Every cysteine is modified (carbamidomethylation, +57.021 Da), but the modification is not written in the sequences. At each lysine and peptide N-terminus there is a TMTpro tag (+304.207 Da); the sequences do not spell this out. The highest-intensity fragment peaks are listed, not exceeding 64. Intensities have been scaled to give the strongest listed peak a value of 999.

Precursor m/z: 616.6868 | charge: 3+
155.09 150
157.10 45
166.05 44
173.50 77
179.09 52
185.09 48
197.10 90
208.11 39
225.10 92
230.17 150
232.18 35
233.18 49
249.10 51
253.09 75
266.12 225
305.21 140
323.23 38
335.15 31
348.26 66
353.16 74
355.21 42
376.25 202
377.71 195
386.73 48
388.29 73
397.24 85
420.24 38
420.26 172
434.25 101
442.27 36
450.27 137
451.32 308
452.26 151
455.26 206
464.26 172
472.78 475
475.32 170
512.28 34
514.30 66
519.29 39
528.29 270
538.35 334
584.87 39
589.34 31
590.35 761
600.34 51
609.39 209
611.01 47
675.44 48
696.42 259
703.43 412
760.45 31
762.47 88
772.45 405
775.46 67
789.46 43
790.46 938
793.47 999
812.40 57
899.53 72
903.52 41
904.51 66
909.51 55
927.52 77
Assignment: AVDLSHQPSASK
Confidence in the match: 0.99
Molecular formula: C68[13C]14H136N18[15N]4O25
Theoretical neutral mass: 1847.0398 Da
Organism: Rattus norvegicus
Residues the ladder does not order: none
Labelled peaks:
* 157.10 = int(PS-CO)
* 185.09 = int(PS)
* 197.10 = int(SH-CO)
* 225.10 = int(SH)
* 266.12 = int(HQ)
* 305.21 = tag ion
* 335.15 = int(SHQ-H2O)
* 348.26 = a1
* 353.16 = int(SHQ)
* 376.25 = b1
* 397.24 = y5 2+
* 420.24 = y9 3+
* 451.32 = y1
* 452.26 = y6-H2O 2+
* 455.26 = b6-H2O 2+
* 464.26 = b6 2+
* 475.32 = b2
* 519.29 = b7-H2O 2+
* 528.29 = b7 2+
* 538.35 = y2
* 590.35 = b3
* 609.39 = y3
* 611.01 = p-NH3 3+
* 675.44 = a4
* 696.42 = y4
* 703.43 = b4
* 762.47 = a5
* 772.45 = b5-H2O
* 775.46 = y5-H2O
* 790.46 = b5
* 793.47 = y5
* 899.53 = a6
* 903.52 = y6-H2O
* 904.51 = y6-NH3
* 909.51 = b6-H2O
* 927.52 = b6

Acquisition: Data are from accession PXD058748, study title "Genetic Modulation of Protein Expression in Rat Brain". Sample origin: Rattus norvegicus. Digested with trypsin. Data were collected with HCD fragmentation on Orbitrap Fusion.